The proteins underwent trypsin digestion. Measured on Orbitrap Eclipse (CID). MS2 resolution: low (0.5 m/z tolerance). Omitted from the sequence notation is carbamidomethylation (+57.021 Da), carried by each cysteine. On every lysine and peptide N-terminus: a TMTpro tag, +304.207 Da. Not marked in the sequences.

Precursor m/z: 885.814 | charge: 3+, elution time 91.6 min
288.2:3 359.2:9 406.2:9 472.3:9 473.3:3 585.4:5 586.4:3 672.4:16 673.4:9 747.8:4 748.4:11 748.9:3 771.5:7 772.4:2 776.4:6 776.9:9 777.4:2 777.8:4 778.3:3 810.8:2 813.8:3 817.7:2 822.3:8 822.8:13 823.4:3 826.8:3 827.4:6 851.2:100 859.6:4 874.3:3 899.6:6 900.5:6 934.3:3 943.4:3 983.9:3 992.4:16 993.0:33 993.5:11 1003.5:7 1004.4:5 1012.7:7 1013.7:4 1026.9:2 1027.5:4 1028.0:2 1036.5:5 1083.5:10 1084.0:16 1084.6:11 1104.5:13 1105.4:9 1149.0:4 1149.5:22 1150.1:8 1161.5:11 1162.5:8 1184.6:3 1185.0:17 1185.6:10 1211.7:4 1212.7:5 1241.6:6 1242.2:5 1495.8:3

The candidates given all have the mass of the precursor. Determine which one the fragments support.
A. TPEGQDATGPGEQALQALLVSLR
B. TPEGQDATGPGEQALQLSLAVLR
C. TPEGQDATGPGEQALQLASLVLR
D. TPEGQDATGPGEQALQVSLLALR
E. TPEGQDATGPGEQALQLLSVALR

Answer: D

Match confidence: confident, 99%
Fragment matches: 288.2: y2; 359.2: y3; 472.3: y4; 585.4: y5; 672.4: y6; 771.5: y7; 899.6: y8; 1012.7: y9; 1211.7: y11; 748.4: y14++; 776.9: y15++; 826.8: y16++; 406.2: b1; 1003.5: b7; 1104.5: b8; 1161.5: b9; 822.8: b14++; 993.0: b17++; 1149.5: b20++; 1185.0: b21++; 1026.9: b18-H2O++; 1083.5: y10 or b19-H2O++; 473.3: y4 13C; 673.4: y6 13C; 772.4: y7 13C; 1004.4: b7 13C; 1013.7: y9 13C; 1105.4: b8 13C; 1162.5: b9 13C